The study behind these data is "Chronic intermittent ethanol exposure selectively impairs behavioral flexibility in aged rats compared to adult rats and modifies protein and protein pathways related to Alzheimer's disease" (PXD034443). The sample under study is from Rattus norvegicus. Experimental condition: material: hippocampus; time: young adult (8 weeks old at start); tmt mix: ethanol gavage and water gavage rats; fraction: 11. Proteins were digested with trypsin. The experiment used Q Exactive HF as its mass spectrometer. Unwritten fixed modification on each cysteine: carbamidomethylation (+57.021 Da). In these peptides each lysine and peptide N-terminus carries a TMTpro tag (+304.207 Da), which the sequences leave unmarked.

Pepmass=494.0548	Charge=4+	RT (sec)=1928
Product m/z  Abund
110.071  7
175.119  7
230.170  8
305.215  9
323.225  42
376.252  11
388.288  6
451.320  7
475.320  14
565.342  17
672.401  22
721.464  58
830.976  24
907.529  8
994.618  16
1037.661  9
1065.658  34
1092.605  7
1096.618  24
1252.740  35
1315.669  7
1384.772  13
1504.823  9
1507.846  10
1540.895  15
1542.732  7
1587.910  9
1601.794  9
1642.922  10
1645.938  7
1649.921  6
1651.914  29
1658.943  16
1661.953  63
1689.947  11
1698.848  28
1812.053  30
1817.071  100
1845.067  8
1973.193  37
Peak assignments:
721.46,y3
1973.19,prec
1252.74,b6
305.22,cleaved tag
907.53,y5
451.32,y1
Possible sequences: {"KLSEADNRK": 0.90}
Elemental formula: C67[13C]21H152N18[15N]6O25
Precursor error: +0.7 ppm
Intensity explained: 19%
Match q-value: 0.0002
From protein: Translocon-associated protein subunit gamma (Ssr3, Q08013)
Precursor neutral mass: 1972.190 Da
Order not shown by the fragments: K1-E4, A5-D6, N7-R8